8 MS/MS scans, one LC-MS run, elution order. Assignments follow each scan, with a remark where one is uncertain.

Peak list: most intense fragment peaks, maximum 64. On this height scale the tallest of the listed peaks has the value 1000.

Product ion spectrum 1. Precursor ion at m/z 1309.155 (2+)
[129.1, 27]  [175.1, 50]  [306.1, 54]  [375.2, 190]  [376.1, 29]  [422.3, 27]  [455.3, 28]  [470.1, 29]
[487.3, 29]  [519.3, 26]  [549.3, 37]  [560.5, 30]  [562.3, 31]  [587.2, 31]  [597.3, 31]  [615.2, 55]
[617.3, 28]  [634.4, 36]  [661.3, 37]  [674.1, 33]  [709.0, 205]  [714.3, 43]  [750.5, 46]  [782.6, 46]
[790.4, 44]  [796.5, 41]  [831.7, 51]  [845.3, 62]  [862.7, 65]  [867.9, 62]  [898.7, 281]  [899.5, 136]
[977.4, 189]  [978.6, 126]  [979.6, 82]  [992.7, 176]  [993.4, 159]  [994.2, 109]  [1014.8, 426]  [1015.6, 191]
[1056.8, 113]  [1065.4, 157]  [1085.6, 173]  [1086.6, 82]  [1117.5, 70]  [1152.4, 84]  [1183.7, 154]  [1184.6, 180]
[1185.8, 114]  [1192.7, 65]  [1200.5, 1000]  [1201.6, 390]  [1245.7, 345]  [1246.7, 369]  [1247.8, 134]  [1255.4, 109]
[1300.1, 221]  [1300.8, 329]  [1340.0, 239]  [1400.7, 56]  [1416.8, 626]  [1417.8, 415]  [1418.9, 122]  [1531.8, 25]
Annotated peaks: {"175.1": "y1", "375.2": "y3", "750.5": "y6", "977.4": "y8", "1416.8": "y12", "709.0": "y12^2", "1531.8": "y13", "1065.4": "y18^2", "487.3": "b5", "714.3": "b7", "1085.6": "b10", "1200.5": "b11", "470.1": "b5-17", "1183.7": "b11-17", "376.1": "y3 isotope", "1086.6": "b10 isotope", "1201.6": "b11 isotope", "1417.8": "y12 isotope"}
Call: NSGEVVQQKDDPRADVKPYDVTR picked at isotope +1 (90%)
Formula: C110H178N34O40
From protein: Supervillin (Svil, Q8K4L3)
Species: Mus musculus

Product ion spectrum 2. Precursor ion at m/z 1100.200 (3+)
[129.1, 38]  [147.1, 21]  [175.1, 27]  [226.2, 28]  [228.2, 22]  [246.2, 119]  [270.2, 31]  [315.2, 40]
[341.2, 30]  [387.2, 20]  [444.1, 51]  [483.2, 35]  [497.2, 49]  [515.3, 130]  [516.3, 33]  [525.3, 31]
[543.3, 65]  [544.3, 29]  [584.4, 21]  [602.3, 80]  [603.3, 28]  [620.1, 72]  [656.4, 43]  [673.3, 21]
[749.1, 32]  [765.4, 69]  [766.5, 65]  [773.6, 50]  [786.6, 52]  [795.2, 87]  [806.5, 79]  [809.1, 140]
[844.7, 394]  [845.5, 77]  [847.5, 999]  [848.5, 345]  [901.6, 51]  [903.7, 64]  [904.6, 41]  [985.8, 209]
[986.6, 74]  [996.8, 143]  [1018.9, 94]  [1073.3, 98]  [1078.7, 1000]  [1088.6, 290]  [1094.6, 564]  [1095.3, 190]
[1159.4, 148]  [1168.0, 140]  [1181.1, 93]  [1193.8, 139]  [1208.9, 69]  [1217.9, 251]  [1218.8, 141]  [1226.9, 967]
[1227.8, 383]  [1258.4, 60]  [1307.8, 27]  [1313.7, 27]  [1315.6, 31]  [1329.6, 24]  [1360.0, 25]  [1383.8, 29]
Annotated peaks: {"147.1": "y1", "246.2": "y2", "515.3": "y5", "602.3": "y6", "847.5": "y9", "1329.6": "y13", "806.5": "y16^2", "996.8": "y20^2", "1258.4": "y24^2", "315.2": "b4", "444.1": "b5", "543.3": "b6", "656.4": "b7", "1307.8": "b12", "809.1": "b15^2", "844.7": "b16^2", "985.8": "b19^2", "1159.4": "b22^2", "1226.9": "b23^2", "1018.9": "b30^3", "129.1": "y1-18", "228.2": "y2-18", "497.2": "y5-18", "584.4": "y6-18", "901.6": "y18-18^2", "226.2": "b3-18", "903.7": "b9-18", "1383.8": "b27-18^2", "1094.6": "precursor-18^3", "516.3": "y5 isotope", "544.3": "b6 isotope", "603.3": "y6 isotope", "848.5": "y9 isotope"}
Call: ATAAEVLKHQEETAHAPGQPLHC[+31.9898]STGSPGDVK (80%) or something unlisted (20%)

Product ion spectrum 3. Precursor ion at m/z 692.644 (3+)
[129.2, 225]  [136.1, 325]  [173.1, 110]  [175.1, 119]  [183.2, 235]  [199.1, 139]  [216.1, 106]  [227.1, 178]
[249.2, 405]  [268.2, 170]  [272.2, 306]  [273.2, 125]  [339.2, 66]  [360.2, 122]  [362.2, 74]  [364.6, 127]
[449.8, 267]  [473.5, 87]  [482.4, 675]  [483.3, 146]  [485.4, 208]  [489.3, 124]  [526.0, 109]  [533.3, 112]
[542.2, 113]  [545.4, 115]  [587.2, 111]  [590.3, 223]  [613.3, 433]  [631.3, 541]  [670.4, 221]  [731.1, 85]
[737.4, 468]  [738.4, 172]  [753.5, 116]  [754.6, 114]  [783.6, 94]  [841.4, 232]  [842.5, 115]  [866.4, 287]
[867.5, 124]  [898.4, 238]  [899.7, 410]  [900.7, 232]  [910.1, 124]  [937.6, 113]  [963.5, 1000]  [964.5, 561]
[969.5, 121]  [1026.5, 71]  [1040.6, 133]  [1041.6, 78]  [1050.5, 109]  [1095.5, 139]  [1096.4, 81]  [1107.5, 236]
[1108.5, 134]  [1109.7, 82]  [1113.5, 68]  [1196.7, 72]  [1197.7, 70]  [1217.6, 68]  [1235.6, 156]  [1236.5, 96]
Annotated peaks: {"175.1": "y1", "360.2": "y3", "489.3": "y4", "590.3": "y5", "737.4": "y6", "866.4": "y7", "963.5": "y8", "482.4": "y8^2", "1050.5": "y9", "526.0": "y9^2", "1107.5": "y10", "1235.6": "y12", "362.2": "b3", "631.3": "b6", "364.6": "b7^2", "841.4": "b8", "898.4": "b9", "449.8": "b9^2", "969.5": "b10", "485.4": "b10^2", "1026.5": "b11", "1113.5": "b12", "670.4": "b14^2", "545.4": "y10-18^2", "1217.6": "y12-18", "542.2": "b5-18", "533.3": "b6-98", "613.3": "b6-18", "1095.5": "b12-18", "738.4": "y6 isotope", "842.5": "b8 isotope", "867.5": "y7 isotope", "964.5": "y8 isotope", "1096.4": "b12-18 isotope", "1108.5": "y10 isotope", "1236.5": "y12 isotope"}
Call: HGS[+79.9663]PTAPIGAGSPEFTEQGR (98%)
Formula: C85H131N26O33P
From protein: Pleckstrin homology domain-containing family A member 7 (Plekha7, Q3UIL6)
Species: Mus musculus

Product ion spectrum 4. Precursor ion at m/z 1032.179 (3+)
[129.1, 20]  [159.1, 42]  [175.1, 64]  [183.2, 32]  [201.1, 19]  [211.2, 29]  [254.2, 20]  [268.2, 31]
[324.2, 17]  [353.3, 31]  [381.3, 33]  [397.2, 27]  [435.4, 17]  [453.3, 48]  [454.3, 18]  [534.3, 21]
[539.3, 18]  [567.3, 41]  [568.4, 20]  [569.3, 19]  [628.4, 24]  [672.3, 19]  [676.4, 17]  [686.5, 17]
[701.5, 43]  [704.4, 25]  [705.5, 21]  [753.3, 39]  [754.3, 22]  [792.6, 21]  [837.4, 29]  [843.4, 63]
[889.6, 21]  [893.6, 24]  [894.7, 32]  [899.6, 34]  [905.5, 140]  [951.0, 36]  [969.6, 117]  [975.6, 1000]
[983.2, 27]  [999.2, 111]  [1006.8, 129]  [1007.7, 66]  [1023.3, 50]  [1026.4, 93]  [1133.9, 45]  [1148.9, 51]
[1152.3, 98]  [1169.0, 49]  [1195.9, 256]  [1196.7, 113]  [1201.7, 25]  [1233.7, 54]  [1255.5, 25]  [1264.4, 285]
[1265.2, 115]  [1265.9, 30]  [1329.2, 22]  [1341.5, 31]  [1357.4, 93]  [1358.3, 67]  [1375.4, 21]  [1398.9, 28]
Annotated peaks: {"175.1": "y1", "211.2": "y3^2", "672.3": "y6", "701.5": "y12^2", "894.7": "y16^2", "951.0": "y17^2", "1152.3": "y21^2", "1195.9": "y22^2", "1264.4": "y23^2", "1357.4": "y24^2", "905.5": "y24^3", "999.2": "y27^3", "268.2": "b3", "381.3": "b4", "567.3": "b5", "704.4": "b6", "975.6": "b18^2", "969.6": "y26-17^3 or y26-18^3", "159.1": "immonium W", "568.4": "b5 isotope"}
Call: VAPLWHSSSEVLSLADRTLETEGHGMDR picked at isotope +1 (90%)
Formula: C132H209N39O45S
From protein: Signal-induced proliferation-associated 1-like protein 1 (Sipa1l1, Q8C0T5)
Species: Mus musculus

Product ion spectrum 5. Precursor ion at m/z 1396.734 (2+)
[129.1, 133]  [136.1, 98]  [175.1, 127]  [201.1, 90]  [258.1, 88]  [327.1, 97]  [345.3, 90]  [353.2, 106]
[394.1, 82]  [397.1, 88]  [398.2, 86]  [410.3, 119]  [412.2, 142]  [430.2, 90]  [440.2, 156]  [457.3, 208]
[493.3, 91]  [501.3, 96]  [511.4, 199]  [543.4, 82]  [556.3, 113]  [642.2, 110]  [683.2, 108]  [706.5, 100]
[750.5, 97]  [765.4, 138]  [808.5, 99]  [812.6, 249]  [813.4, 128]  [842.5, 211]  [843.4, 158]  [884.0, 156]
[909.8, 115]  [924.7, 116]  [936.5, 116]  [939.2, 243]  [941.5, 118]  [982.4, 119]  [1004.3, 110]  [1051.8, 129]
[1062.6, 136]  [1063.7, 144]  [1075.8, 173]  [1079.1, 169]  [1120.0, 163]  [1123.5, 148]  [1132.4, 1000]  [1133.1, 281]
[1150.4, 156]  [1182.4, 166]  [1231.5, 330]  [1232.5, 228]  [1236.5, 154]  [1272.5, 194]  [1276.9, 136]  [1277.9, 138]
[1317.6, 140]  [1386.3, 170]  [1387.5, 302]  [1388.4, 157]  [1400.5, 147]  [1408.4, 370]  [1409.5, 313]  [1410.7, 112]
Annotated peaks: {"175.1": "y1", "457.3": "y4", "642.2": "y6", "842.5": "y8", "941.5": "y9", "1272.5": "y12", "430.2": "b5", "683.2": "b8", "1182.4": "b13", "440.2": "y4-17", "412.2": "b5-18", "501.3": "a6", "1132.4": "y22^2 or b23^2", "1387.5": "precursor-18^2"}
Call: ALASSVPGATTLLSLHDSEVSLNAPANR picked at isotope +1 (90%)
Formula: C119H199N35O42
From protein: NHS-like protein 1 (Nhsl1, Q8CAF4)
Species: Mus musculus

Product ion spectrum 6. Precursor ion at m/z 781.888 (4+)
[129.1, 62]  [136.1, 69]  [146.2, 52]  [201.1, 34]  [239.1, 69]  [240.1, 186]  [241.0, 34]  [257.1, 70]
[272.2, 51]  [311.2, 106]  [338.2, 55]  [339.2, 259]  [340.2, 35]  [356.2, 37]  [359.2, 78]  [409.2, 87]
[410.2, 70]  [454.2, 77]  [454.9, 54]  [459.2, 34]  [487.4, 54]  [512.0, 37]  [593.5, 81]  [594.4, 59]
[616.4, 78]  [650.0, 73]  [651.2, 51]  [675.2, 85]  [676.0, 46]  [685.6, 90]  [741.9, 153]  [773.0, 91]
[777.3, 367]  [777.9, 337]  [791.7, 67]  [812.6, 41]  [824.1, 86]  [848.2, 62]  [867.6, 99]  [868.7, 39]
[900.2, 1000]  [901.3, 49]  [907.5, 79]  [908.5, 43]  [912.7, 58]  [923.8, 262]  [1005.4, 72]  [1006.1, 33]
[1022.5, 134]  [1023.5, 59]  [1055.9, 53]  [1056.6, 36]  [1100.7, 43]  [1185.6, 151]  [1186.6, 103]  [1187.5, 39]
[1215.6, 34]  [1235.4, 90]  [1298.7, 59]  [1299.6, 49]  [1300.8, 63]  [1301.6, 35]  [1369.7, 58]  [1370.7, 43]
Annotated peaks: {"272.2": "y2", "359.2": "y3", "487.4": "y4", "616.4": "y5", "907.5": "y7", "454.2": "y7^2", "1022.5": "y8", "512.0": "y8^2", "1185.6": "y9", "593.5": "y9^2", "1298.7": "y10", "1369.7": "y11", "685.6": "y11^2", "741.9": "y12^2", "848.2": "y14^2", "912.7": "y15^2", "1235.4": "y21^2", "824.1": "y21^3", "1300.8": "y22^2", "867.6": "y22^3", "900.2": "y23^3", "923.8": "y24^3", "257.1": "b2", "356.2": "b3", "239.1": "b2-18", "240.1": "b2-17", "338.2": "b3-18", "339.2": "b3-17", "409.2": "b4-18", "777.3": "precursor-18^4", "136.1": "immonium Y", "908.5": "y7 isotope", "1023.5": "y8 isotope", "1186.6": "y9 isotope", "1299.6": "y10 isotope", "1370.7": "y11 isotope"}
Call: QQVAPMDDETGKELVLALYDYQEKSPR picked at isotope +1 (85%) or something unlisted (15%)
Formula: C136H215N35O47S
From protein: Spectrin alpha chain, non-erythrocytic 1 (Sptan1, P16546)
Species: Mus musculus

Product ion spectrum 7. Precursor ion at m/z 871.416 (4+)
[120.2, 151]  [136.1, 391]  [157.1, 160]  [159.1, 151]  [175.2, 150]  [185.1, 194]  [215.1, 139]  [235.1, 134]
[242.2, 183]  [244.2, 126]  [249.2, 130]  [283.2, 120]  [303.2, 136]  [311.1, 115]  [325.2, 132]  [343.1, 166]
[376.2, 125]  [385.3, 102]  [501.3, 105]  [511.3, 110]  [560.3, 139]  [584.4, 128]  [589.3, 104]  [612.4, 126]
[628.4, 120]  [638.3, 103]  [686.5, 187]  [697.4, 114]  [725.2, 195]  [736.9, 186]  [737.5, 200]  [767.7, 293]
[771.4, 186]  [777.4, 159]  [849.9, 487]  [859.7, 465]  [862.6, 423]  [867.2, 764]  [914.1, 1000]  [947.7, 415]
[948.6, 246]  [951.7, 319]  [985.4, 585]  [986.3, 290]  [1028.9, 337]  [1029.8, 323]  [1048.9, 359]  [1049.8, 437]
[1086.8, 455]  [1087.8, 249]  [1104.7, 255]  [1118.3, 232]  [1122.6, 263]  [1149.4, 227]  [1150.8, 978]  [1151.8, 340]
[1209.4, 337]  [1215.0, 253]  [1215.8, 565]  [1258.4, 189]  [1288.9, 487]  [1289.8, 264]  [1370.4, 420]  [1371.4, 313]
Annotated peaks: {"175.2": "y1", "385.3": "y3", "584.4": "y5", "697.4": "y6", "771.4": "y13^2", "589.3": "y15^3", "947.7": "y16^2", "1086.8": "y18^2", "1122.6": "y19^2", "1150.8": "y20^2", "1215.8": "y21^2", "1288.9": "y22^2", "1370.4": "y23^2", "914.1": "y23^3", "951.7": "y24^3", "185.1": "b2", "242.2": "b3", "343.1": "b4", "325.2": "b4-18", "511.3": "b5-18", "612.4": "b6-18", "501.3": "a5", "157.1": "a2 or y1-18", "725.2": "y18^3 or b7-18", "859.7": "b15^2 or y22^3", "867.2": "precursor-18^4", "120.2": "immonium F", "136.1": "immonium Y", "159.1": "immonium W"}
Call: SPGTWTIYFEGADYESHLMREN[+0.9840]AELAQPLR (55%) or SPGTWTIYFEGADYESHLMRENAELAQPLR picked at isotope +1 (15%) or SPGTWTIYFEGADYESHLMR[+0.9840]ENAELAQPLR (10%) or something unlisted (20%)

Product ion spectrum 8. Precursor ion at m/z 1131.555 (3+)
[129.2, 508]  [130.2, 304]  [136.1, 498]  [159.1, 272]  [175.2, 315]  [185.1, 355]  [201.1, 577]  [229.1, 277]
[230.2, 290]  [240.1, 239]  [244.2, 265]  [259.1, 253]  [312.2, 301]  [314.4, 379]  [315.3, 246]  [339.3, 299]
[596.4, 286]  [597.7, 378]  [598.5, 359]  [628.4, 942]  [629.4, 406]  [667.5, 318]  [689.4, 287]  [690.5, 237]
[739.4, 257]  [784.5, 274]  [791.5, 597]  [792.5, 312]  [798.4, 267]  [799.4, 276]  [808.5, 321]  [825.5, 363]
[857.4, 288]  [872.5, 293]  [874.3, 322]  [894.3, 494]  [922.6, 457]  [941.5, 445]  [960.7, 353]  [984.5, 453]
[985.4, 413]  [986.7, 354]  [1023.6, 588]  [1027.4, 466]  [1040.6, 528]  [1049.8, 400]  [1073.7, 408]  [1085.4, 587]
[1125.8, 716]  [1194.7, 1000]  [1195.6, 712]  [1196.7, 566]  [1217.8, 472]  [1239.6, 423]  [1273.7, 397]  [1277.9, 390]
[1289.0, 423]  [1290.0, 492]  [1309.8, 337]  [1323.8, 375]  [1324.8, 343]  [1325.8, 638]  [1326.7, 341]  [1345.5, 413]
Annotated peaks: {"596.4": "y5", "667.5": "y6", "798.4": "y7", "984.5": "y9", "1194.7": "y11", "1323.8": "y12", "1273.7": "y23^2", "229.1": "b2", "872.5": "b16^2", "129.2": "y1-18", "201.1": "a2", "1195.6": "y11 isotope", "1324.8": "y12 isotope"}
Call: EVTQTESAIALLKDEDPVEEPLGEMATFNSK picked at isotope +1 (85%) or something unlisted (15%)
Formula: C146H235N35O55S
From protein: Outer kinetochore KNL1 complex subunit KNL1 (Knl1, Q66JQ7)
Species: Mus musculus

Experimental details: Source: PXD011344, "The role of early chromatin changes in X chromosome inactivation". Sample source (organism): Mus musculus. The study examines the order of chromatin and transcription changes during X chromosome loss of activity, induced by doxycycline-driven Xist expression in female mouse embryonic stem cells. To find HDAC3 interaction partners, anti-FLAG immunoprecipitations from endogenously 3xFLAG-tagged HDAC3 cells were compared with untagged parental cells by label-free mass spectrometry, in five replicates each. Recorded for this sample: strain: TX1072 female embryonic stem cell line or derived clone; material: embryonic stem cell nuclear extract; extract: anti-FLAG immunoprecipitation, on-bead digest. Digestion enzyme: trypsin. The mass spectrometer used was Orbitrap Fusion, with HCD as the fragmentation method. Expect fragment mass errors of up to 0.5 m/z.